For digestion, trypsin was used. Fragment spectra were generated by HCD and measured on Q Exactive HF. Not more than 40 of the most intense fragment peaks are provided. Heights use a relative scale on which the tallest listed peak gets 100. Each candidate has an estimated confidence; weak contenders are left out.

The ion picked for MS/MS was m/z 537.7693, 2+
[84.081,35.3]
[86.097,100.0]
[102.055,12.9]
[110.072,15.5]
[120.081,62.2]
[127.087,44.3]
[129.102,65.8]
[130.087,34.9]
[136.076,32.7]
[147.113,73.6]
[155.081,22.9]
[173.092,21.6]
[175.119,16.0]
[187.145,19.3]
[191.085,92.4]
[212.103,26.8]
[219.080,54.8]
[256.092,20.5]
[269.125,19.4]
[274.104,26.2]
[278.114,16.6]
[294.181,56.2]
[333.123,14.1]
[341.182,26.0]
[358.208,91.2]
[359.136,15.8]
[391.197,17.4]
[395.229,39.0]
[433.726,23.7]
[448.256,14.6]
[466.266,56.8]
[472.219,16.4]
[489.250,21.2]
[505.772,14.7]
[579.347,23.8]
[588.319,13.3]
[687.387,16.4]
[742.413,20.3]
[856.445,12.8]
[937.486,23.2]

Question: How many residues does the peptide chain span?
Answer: The peptide has 9 residues.

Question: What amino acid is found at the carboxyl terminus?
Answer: Lysine (K)

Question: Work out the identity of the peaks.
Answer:
| m/z | ion |
|---|---|
| 147.113 | y1 |
| 294.181 | y2 |
| 395.229 | y3 |
| 466.266 | y4 |
| 579.347 | y5 |
| 742.413 | y6 |
| 219.080 | b2 |
| 333.123 | b3 |
| 129.102 | y1-H2O |
| 130.087 | y1-NH3 |
| 448.256 | y4-H2O |
| 155.081 | b2-CH4SO |
| 269.125 | b3-CH4SO |
| 191.085 | a2 |
| 505.772 | parent-CH4SO²⁺ |
| 173.092 | internal AT |
| 278.114 | internal NY |
| 391.197 | internal NYI |
| 84.081 | immonium K-NH3 |
| 86.097 | immonium L/I |
| 120.081 | immonium F |
| 136.076 | immonium Y |

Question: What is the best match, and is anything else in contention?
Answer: M[Oxidation]ANYIATFK
Confidence: 0.99
Could also be: n/a

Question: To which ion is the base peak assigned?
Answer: m/z 86.097, ion immonium L/I, the immonium ion of leucine or isoleucine.